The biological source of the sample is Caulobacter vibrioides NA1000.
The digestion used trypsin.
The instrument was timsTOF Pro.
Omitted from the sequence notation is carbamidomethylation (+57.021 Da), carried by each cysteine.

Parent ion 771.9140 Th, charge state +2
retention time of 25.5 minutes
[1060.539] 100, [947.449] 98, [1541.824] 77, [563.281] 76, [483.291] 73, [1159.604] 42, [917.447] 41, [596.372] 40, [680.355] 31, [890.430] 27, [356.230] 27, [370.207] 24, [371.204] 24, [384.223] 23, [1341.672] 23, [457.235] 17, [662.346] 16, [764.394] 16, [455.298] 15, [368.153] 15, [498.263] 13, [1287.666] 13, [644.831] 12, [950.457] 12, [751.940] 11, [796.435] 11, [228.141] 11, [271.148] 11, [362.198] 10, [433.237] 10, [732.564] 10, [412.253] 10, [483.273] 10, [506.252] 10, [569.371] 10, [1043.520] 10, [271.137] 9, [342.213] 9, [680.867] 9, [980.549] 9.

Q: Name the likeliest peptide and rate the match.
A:
* AIAGAVIGNNVGSGSAGK, 0.99

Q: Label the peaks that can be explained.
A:
271.14,int NVG
356.23,a5
362.20,y4
384.22,b5
455.30,a6
483.29,b6
506.25,y6
563.28,y7
596.37,b7
662.35,y8
890.43,y10
947.45,y11
980.55,b11
1043.52,y12-NH3
1060.54,y12
1159.60,y13
1287.67,y15
1341.67,y16-NH3

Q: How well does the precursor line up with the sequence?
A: Calculated m/z: 771.9154; error: -1.8 ppm.

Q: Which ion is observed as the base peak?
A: m/z: 1060.539 | Ion: y12 | Description: the last 12 residues (IGNNVGSGSAGK), charge 1+

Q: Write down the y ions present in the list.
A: y4, y6, y7, y8, y10, y11, y12, y13 and y15.